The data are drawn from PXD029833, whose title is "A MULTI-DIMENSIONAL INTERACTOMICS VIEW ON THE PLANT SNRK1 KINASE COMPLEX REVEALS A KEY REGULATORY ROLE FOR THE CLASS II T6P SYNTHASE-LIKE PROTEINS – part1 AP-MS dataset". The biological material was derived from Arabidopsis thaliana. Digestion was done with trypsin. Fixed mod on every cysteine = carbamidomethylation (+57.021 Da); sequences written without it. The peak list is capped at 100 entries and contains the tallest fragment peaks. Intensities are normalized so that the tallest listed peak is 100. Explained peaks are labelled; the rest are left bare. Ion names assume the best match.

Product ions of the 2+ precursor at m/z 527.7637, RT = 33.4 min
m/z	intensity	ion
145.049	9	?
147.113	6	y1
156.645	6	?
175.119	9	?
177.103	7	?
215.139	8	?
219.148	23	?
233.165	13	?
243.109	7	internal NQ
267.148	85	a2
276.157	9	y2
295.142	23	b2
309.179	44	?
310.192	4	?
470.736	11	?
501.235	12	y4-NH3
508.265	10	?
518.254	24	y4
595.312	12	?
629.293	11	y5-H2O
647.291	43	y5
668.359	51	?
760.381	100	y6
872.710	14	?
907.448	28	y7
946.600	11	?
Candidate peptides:
#1 FFLENQEK, high, 99%
Calculated mass: 1053.5131 Da
Precursor mass error: -0.2 ppm
Intensity explained: 60%
Backbone bonds with an ion: 6 of 7
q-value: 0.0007
Measured neutral mass: 1053.513 Da